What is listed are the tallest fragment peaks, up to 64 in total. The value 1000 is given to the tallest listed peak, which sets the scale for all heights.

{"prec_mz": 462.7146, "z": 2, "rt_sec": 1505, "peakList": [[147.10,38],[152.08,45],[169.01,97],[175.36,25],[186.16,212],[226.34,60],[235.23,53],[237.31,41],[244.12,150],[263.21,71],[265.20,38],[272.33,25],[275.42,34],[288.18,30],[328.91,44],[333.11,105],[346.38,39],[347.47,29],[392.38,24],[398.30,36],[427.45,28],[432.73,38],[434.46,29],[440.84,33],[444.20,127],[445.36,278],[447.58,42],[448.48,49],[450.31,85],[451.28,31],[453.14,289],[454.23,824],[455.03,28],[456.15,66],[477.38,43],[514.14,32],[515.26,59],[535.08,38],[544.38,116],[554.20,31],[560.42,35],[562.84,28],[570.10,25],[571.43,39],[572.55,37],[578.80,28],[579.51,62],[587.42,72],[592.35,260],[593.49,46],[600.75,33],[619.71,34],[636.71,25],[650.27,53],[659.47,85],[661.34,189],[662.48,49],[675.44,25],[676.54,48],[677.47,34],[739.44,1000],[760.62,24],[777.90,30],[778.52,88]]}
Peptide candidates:
- GQFDMAQK (confident, 99%)
Mods: none
Molecular formula: C39H61N11O13S
Precursor mass error: -2.7 ppm
Backbone bonds with an ion: 6 of 7
Peak assignments: y1 at 147.10, y3 at 346.38, y4 at 477.38, y5 at 592.35, y6 at 739.44, b2 at 186.16, b3 at 333.11, b6 at 650.27, b7 at 778.52, b2-NH3 at 169.01, y5 M+1 at 593.49

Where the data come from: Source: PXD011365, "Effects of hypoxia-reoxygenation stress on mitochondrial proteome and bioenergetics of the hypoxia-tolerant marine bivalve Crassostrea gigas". Sample organism: Magallana gigas. Conditions of this sample: material: gill mitochondria. The protein sample was treated with trypsin for digestion. Tandem mass spectra were obtained by CID. Fragment tolerance: 0.5 m/z.